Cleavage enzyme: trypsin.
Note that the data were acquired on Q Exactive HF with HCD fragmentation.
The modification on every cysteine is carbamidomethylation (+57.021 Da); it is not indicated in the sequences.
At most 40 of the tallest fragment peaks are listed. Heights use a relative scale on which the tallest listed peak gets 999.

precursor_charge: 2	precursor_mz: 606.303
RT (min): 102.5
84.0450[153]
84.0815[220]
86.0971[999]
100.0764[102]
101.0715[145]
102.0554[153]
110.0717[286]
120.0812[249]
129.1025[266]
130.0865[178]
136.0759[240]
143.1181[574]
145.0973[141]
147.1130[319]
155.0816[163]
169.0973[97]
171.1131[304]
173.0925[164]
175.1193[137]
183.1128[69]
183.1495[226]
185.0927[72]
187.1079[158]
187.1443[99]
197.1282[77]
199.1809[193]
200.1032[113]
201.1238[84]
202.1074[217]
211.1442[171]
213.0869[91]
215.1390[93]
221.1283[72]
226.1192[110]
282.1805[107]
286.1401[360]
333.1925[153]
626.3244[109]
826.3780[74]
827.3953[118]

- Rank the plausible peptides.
  GLDVTTYEWK, secure

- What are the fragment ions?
  147.1130 (y1 +K); 333.1925 (y2 +W); 827.3953 (y6); 171.1131 (b2 +GL); 286.1401 (b3 +D); 129.1025 (y1-H2O); 130.0865 (y1-NH3); 143.1181 (a2); 183.1128 (int(VT-H2O)); 201.1238 (int(VT)); 84.0450 (imm. E-H2O); 84.0815 (imm. K-NH3); 86.0971 (imm. L/I); 102.0554 (imm. E); 136.0759 (imm. Y)

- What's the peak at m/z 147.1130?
  Peak at m/z 147.1130, assigned y1: the last residue (K), charge 1+.

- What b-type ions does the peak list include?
  b2 and b3.

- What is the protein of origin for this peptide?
  CDK5RAP3 protein homolog (cdkr-3, Q9U2Y2, Caenorhabditis elegans), residues 235 to 244.

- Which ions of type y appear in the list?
  y1, y2 and y6.